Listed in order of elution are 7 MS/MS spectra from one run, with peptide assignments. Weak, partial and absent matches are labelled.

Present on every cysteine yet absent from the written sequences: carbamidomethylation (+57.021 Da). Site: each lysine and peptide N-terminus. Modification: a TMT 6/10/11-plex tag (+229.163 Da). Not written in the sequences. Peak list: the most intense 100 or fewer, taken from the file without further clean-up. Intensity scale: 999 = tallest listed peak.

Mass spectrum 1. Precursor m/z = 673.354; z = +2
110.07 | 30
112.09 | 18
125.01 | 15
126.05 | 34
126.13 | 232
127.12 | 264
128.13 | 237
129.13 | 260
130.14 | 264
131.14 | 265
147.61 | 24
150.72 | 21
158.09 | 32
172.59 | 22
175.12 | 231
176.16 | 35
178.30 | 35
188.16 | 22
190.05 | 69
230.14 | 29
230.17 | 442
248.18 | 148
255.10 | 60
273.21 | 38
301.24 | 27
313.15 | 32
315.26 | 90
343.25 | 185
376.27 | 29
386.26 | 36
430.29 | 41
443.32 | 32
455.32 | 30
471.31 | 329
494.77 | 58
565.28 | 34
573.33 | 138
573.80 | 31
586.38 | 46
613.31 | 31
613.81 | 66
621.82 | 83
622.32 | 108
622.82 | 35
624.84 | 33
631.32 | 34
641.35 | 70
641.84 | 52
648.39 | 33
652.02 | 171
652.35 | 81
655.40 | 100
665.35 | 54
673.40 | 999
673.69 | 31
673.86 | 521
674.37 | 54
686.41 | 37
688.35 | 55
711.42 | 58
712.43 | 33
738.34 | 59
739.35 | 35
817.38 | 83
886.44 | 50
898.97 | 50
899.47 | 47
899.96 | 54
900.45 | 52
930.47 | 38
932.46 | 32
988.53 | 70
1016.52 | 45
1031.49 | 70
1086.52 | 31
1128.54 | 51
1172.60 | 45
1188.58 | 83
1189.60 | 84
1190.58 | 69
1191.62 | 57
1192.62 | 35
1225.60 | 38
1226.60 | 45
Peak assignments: nothing assigned
Ranking: no peptide assigned
Neutral mass: 1344.693 Da

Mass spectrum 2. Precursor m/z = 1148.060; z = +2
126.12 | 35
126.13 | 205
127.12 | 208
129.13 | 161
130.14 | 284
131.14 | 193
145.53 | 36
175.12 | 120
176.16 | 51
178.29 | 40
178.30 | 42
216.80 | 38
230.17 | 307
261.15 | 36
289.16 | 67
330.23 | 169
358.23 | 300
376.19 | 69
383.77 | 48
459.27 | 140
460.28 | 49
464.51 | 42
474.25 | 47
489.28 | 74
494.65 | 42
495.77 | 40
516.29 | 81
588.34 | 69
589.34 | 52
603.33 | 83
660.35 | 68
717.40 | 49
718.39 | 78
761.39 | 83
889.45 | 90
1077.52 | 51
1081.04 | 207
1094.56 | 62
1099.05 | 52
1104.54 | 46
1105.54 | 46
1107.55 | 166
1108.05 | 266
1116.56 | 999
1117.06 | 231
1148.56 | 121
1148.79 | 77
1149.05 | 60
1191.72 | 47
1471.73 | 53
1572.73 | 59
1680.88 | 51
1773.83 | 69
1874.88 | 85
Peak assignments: nothing assigned
Ranking: unidentified
Neutral mass: 2294.105 Da

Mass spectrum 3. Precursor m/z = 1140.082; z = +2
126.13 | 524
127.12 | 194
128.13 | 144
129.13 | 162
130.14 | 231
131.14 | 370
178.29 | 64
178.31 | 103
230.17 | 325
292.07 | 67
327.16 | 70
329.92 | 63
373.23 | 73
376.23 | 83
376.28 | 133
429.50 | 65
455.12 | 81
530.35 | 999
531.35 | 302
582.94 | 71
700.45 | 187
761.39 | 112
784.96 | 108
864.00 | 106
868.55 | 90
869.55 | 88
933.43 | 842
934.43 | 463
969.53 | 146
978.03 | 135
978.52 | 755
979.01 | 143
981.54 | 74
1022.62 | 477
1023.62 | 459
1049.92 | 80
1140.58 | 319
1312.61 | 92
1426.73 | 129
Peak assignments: nothing assigned
Ranking: not identified
Neutral mass: 2278.149 Da

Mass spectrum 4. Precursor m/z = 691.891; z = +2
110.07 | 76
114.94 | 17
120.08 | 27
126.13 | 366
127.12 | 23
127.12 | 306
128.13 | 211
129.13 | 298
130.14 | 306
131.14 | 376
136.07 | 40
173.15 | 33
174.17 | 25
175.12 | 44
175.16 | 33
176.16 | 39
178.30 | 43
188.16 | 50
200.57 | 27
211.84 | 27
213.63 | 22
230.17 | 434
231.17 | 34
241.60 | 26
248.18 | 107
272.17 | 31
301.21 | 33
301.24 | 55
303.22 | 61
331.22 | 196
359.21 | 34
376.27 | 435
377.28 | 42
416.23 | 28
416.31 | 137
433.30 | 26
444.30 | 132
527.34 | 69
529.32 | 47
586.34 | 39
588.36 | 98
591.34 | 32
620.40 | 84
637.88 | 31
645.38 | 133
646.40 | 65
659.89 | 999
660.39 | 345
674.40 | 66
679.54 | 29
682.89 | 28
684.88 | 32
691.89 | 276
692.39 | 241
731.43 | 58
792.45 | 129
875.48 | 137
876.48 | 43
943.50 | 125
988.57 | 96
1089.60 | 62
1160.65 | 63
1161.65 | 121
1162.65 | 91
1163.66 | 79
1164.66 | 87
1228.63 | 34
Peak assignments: nothing assigned
Ranking: no confident match
Neutral mass: 1381.767 Da

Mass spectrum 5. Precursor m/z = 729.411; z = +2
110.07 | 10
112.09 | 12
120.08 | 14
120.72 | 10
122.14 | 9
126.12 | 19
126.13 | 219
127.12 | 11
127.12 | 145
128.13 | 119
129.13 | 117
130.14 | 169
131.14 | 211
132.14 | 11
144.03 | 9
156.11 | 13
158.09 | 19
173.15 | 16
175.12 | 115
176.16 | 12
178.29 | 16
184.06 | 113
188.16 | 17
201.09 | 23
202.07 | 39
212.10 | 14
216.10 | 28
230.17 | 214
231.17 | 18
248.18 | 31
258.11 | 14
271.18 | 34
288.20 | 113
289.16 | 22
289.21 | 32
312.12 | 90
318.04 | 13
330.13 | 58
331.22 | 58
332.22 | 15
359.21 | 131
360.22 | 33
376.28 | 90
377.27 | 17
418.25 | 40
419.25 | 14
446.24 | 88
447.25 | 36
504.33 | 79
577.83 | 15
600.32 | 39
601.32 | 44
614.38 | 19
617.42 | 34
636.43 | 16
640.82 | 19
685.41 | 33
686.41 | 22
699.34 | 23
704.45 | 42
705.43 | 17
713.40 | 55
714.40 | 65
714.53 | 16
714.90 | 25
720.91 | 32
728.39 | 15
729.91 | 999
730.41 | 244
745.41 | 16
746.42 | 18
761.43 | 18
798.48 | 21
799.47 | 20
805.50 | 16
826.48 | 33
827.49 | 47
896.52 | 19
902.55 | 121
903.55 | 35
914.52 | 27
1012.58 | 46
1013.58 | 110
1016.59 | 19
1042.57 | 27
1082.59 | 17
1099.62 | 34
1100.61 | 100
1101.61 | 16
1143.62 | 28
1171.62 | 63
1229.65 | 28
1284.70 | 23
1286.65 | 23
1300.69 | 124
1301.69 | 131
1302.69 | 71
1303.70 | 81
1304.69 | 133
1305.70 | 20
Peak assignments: 175.12 y1+; 288.20 y2+; 745.41 y6+; 1012.58 y9+; 1099.62 y10+; 359.21 b1+; 446.24 b2+; 600.32 b4+; 713.40 b5+; 826.48 b6+; 158.09 y1-NH3+; 271.18 y2-NH3+; 1082.59 y10-NH3+; 331.22 a1+; 418.25 a2+; 685.41 a5+; 112.09 immonium R-NH3; 230.17 whole tag; 126.12 reporter ion; 126.13 reporter ion; 127.12 reporter ion; 128.13 reporter ion; 129.13 reporter ion; 130.14 reporter ion; 131.14 reporter ion; 132.14 reporter ion 13C; 231.17 whole tag 13C; 289.21 y2+ 13C; 332.22 a1+ 13C; 360.22 b1+ 13C; 419.25 a2+ 13C; 447.25 b2+ 13C; 686.41 a5+ 13C
Ranking:
1. ESPGILSQELR (confidence 90%)
Modified residues: only the fixed ones; Monoisotopic mass: 1456.8088 Da; Neutral mass: 1456.807 Da

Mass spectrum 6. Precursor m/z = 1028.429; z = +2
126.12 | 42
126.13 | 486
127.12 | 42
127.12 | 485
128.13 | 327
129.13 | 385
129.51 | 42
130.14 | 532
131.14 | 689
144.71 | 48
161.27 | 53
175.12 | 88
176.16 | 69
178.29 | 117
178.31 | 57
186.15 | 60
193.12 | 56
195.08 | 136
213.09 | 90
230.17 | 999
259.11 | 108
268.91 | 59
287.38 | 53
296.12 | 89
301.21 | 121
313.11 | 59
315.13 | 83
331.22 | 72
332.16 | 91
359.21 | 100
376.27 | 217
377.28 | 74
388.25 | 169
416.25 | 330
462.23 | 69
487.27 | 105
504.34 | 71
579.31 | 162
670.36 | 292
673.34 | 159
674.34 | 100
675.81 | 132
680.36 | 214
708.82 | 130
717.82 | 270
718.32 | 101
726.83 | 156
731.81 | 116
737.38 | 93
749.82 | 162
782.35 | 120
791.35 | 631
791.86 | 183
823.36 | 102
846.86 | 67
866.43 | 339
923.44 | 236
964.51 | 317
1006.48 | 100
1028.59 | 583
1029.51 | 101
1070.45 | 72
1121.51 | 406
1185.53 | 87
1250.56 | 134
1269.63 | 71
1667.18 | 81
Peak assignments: nothing assigned
Ranking: no peptide assigned
Neutral mass: 2054.843 Da

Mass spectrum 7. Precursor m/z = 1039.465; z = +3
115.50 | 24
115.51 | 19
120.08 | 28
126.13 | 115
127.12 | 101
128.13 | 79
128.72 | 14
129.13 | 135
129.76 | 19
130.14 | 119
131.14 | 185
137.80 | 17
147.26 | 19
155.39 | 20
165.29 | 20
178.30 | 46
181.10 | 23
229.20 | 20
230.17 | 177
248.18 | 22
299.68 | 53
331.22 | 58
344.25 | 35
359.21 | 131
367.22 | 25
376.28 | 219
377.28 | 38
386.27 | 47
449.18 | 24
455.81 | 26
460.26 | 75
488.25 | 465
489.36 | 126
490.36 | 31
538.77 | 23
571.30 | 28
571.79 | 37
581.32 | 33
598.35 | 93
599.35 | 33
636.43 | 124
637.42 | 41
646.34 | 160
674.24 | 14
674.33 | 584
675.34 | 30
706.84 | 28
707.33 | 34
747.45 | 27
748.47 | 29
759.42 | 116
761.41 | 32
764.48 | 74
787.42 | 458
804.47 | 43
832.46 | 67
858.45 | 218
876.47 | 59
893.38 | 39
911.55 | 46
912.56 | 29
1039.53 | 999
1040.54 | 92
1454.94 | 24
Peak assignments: nothing assigned
Ranking: no confident match
Neutral mass: 3115.373 Da

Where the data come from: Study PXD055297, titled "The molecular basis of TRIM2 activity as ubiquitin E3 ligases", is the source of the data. The study's record names Homo sapiens and Mus musculus. Experimental condition: method: TMT isobaric labelling, high pH reversed-phase fractionation, nanoLC-MS/MS DDA; fraction: fraction 7. Protein digestion was performed with trypsin. Fragmentation technique: HCD.